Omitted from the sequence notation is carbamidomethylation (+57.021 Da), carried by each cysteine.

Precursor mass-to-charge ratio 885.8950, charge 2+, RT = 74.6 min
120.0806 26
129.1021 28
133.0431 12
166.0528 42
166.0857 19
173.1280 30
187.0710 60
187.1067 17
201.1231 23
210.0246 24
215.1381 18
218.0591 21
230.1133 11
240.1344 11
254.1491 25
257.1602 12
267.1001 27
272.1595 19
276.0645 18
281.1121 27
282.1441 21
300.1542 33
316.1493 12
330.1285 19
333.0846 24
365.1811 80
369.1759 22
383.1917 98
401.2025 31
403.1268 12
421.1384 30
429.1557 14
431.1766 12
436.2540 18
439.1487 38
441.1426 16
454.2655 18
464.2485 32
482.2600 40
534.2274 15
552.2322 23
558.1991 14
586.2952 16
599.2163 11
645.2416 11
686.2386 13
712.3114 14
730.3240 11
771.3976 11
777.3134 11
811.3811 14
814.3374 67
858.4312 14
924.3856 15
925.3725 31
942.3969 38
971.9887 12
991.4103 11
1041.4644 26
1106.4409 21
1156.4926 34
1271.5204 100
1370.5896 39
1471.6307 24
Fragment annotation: 166.0857 = y1+, 281.1121 = y2+, 441.1426 = y3+, 599.2163 = y5+, 686.2386 = y6+, 814.3374 = y7+, 942.3969 = y8+, 1041.4644 = y9+, 1156.4926 = y10+, 1271.5204 = y11+, 1370.5896 = y12+, 1471.6307 = y13+, 187.0710 = b2+, 300.1542 = b3+, 401.2025 = b4+, 730.3240 = b7+, 924.3856 = y8-H2O+, 925.3725 = y8-NH3+, 282.1441 = b3-H2O+, 383.1917 = b4-H2O+, 482.2600 = b5-H2O+, 712.3114 = b7-H2O+, 811.3811 = b8-H2O+, 272.1595 = a3+, 173.1280 = TV-CO internal, 201.1231 = TV internal, 215.1381 = LT internal, 218.0591 = GC internal, 257.1602 = QK internal, 276.0645 = CD internal, 316.1493 = TVD internal, 330.1285 = VDD internal, 333.0846 = GCD internal, 431.1766 = TVDD internal, 120.0806 = imm(F), 133.0431 = imm(C(cam))
Best match: EGLTVDDVQKSTGCDF
ID confidence: very strong, 99%
Elemental formula: C73H115N19O30S
Error: -1.3 ppm
Bonds covered: 13 of 15
Observed mass: 1769.775 Da

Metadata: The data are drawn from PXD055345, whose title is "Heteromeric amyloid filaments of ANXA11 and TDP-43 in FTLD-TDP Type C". Material from Homo sapiens was analysed. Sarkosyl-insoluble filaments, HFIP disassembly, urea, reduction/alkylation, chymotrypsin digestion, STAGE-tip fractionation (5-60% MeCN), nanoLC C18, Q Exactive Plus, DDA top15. Sample conditions: material: prefrontal cortex, sarkosyl-insoluble filament extract; clinical group: FTLD-TDP type C; extract: sarkosyl-insoluble, chymotrypsin digest; fraction: 1. Digestion was done with chymotrypsin. Acquisition: HCD on Q Exactive Plus.